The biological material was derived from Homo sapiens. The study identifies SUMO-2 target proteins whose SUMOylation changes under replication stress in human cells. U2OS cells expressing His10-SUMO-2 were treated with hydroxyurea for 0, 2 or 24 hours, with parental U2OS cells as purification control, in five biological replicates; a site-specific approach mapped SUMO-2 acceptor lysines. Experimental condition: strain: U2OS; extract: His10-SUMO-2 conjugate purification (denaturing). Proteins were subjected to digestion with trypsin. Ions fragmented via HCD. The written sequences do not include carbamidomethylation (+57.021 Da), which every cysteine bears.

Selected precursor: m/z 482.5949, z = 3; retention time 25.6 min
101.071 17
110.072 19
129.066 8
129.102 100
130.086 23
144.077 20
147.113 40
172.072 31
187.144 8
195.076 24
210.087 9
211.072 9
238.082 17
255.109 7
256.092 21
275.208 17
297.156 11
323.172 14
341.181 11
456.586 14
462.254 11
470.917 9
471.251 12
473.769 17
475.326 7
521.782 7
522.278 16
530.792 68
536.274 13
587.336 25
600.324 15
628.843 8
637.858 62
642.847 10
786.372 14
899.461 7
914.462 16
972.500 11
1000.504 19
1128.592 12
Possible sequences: {"[Carbamyl]-QTLNARDESIKK": "99%"}
Monoisotopic mass: 1444.7634 Da
Error: -0.4 ppm
Matched intensity: 61%
Bond coverage: 7 of 11
Assigned peaks: 101.071: immonium Q; 129.102: y1-H2O; 130.086: y1-NH3; 144.077: a1; 147.113: y1; 172.072: b1; 255.109: b2-H2O; 256.092: b2-NH3; 275.208: y2; 473.769: y8^2+; 475.326: y4; 521.782: y9-H2O^2+; 522.278: y9-NH3^2+; 530.792: y9^2+; 587.336: y10^2+; 637.858: y11^2+